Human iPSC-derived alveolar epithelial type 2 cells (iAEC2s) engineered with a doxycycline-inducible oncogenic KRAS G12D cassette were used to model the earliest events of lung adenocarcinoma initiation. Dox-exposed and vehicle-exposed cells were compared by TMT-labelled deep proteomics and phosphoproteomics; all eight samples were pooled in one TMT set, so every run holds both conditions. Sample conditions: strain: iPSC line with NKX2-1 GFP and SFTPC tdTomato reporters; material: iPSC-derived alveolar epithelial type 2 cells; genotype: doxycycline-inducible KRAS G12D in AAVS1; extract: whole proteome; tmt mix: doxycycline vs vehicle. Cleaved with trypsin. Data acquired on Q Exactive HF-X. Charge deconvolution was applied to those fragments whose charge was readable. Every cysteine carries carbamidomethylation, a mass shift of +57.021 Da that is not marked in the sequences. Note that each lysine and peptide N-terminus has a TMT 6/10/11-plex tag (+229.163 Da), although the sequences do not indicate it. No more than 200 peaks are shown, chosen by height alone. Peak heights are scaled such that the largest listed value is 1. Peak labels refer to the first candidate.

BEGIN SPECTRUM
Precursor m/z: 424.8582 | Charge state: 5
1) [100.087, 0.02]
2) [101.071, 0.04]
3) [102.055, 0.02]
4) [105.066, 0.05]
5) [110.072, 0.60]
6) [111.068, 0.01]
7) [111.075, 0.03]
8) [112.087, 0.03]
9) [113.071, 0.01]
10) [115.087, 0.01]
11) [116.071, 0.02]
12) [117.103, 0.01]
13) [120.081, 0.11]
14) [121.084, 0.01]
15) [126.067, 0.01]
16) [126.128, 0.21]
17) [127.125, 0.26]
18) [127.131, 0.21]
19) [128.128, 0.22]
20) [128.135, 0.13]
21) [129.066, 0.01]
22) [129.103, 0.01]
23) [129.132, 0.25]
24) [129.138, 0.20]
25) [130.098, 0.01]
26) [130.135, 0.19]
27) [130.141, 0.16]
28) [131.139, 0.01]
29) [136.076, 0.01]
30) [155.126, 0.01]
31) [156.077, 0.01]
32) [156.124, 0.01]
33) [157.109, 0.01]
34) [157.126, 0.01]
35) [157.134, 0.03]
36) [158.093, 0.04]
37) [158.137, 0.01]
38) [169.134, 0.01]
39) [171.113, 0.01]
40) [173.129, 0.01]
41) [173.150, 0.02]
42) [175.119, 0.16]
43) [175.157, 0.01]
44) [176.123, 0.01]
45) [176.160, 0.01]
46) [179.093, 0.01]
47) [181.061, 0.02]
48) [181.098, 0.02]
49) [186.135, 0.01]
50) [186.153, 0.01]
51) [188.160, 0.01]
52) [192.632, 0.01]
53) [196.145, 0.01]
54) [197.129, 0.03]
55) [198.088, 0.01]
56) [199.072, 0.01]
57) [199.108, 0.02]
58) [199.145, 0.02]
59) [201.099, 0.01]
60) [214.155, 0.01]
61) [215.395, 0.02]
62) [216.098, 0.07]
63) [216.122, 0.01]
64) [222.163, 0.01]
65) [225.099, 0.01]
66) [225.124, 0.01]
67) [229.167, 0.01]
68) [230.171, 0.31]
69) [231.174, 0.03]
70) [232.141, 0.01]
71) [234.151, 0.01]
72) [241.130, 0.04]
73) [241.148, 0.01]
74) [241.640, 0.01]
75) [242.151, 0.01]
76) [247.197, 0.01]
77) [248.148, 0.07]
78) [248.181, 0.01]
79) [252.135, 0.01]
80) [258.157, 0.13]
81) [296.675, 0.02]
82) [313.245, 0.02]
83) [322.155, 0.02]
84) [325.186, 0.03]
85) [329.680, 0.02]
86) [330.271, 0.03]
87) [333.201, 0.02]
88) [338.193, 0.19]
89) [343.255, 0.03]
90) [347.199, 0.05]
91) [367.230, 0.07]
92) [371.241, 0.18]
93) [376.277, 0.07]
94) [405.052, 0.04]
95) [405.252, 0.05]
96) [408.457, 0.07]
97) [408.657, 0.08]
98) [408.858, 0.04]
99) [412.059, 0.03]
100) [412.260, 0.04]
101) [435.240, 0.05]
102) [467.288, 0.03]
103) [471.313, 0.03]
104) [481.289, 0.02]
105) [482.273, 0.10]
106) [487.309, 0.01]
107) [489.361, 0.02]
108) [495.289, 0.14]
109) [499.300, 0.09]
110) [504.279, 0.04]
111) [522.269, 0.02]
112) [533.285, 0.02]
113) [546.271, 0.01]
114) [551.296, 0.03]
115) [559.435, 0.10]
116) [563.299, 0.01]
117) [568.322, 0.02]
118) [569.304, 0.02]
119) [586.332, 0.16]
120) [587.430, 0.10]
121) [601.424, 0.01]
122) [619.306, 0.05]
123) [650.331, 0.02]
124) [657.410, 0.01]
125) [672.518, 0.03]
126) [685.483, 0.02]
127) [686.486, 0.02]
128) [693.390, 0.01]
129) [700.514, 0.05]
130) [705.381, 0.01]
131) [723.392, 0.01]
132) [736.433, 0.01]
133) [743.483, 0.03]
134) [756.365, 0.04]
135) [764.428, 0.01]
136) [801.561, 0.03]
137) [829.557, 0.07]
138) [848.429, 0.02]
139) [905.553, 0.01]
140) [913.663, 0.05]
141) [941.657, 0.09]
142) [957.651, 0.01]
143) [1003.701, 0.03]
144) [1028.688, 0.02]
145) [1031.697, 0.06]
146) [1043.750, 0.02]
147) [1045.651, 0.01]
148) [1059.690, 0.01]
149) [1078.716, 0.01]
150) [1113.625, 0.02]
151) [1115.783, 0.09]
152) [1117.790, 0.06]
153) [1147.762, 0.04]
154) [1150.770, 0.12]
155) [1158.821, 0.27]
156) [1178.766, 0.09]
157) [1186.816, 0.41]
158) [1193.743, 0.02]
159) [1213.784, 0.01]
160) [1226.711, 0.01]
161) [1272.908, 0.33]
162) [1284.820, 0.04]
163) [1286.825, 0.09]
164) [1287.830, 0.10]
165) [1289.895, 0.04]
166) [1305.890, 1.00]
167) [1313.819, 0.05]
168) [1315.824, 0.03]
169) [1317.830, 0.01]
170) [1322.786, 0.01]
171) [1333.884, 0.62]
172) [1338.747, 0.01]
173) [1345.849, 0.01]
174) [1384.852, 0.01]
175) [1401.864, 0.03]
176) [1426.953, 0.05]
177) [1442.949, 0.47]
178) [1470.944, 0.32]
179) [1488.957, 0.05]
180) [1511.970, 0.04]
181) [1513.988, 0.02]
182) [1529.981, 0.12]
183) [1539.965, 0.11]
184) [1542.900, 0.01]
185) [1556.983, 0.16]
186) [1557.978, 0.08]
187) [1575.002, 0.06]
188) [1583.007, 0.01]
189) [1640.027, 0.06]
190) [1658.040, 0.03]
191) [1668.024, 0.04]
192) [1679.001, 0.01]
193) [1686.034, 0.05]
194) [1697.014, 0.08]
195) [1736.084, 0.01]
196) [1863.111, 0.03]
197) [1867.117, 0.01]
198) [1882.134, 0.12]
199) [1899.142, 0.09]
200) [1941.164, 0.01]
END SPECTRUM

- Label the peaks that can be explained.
  175.119 y1 | 322.155 y2 | 435.240 y3 | 563.299 y4 | 650.331 y5 | 587.430 b1 | 700.514 b2 | 829.557 b3 | 1186.816 b4 | 1333.884 b5 | 1470.944 b6 | 1686.034 b8 | 157.109 y1-H2O | 158.093 y1-NH3 | 258.157 y2-CH4SO | 371.241 y3-CH4SO | 499.300 y4-CH4SO | 546.271 y4-NH3 | 586.332 y5-CH4SO | 723.392 y6-CH4SO | 1539.965 b7-H2O | 1668.024 b8-H2O | 559.435 a1 | 672.518 a2 | 801.561 a3 | 1158.821 a4 | 1305.890 a5 | 1442.949 a6 | 1658.040 a8 | 412.059 parent-CH4SO 5+ | 101.071 immonium Q | 102.055 immonium E | 110.072 immonium H | 112.087 immonium R-NH3 | 120.081 immonium F | 230.171 tag ion | 126.128 reporter | 127.125 reporter | 127.131 reporter | 128.128 reporter | 128.135 reporter | 129.132 reporter | 129.138 reporter | 130.135 reporter | 130.141 reporter | 131.139 reporter | 111.075 immonium H isotope | 121.084 immonium F isotope | 176.123 y1 isotope | 231.174 tag ion isotope | 412.260 parent-CH4SO 5+ isotope

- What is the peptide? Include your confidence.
  KIEKFHSQLM(ox)R [almost certain, 99%]

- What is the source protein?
  Signal recognition particle 9 kDa protein (SRP9, P49458), residues 61 to 71.

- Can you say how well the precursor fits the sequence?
  Taking 424.8582 as the calculated m/z, the error equals +0.1 ppm.

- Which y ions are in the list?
  y1, y2, y3, y4 and y5.

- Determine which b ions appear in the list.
  b1, b2, b3, b4, b5, b6 and b8.